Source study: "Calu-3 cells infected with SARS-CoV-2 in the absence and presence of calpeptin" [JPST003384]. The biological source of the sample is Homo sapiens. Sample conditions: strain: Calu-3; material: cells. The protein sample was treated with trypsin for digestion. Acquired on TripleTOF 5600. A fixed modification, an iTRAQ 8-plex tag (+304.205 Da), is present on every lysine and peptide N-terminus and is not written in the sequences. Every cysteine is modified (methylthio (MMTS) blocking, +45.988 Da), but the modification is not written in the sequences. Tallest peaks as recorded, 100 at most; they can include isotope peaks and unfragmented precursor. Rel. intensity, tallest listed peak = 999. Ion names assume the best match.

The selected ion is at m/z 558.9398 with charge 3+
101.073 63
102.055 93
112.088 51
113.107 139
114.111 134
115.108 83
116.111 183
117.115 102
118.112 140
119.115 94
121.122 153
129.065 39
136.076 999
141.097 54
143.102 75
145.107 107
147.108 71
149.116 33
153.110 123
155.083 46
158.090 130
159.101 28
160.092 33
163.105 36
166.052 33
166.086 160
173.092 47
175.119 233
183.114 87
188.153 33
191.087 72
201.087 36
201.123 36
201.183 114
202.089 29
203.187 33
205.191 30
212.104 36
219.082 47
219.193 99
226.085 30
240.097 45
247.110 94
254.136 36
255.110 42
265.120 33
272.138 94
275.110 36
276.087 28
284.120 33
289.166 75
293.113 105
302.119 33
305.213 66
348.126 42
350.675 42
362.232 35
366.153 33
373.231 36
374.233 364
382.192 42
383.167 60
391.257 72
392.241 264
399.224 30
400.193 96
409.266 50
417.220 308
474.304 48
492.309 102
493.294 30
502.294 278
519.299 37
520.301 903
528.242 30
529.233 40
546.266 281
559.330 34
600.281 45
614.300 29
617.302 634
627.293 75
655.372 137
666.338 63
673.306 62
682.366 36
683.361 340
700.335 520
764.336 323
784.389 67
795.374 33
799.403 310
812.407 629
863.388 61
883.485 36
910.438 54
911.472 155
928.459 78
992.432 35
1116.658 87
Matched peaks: 175.119 is y_1 +R, 289.166 is y_2 +N, 417.220 is y_3 +Q, 546.266 is y_4 +E, 617.302 is y_5 +A, 764.336 is y_6 +M(+15.99), 863.388 is y_7 +V, 992.432 is y_8 +E, 392.241 is b_1 +S, 520.301 is b_2 +Q, 683.361 is b_3 +Y, 812.407 is b_4 +E, 911.472 is b_5 +V, 158.090 is y_1-NH3, 272.138 is y_2-NH3, 400.193 is y_3-NH3, 528.242 is y_4-H2O, 529.233 is y_4-NH3, 265.120 is y_4-NH3^2+, 600.281 is y_5-NH3, 700.335 is y_6-CH4SO, 799.403 is y_7-CH4SO, 502.294 is b_2-H2O, 666.338 is b_3-NH3, 795.374 is b_4-NH3, 492.309 is a_2, 655.372 is a_3, 883.485 is a_5, 173.092 is int(AE-CO), 201.087 is int(AE), 247.110 is int(VM(+15.99)), 293.113 is int(YE), 102.055 is E immonium, 112.088 is R-NH3 immonium, 136.076 is Y immonium, 305.213 is tag ion, 113.107 is reporter, 114.111 is reporter, 115.108 is reporter, 116.111 is reporter, 117.115 is reporter, 118.112 is reporter, 119.115 is reporter, 121.122 is reporter
ID: SQYEVM(+15.99)AEQNR [99%]
Modified residues: oxidation on M6; Formula: C62[13C]7H111N20[15N]O25S; Calculated mass: 1673.7986 Da; Explained intensity: 73%; Bonds covered: 10 of 10; Species: Homo sapiens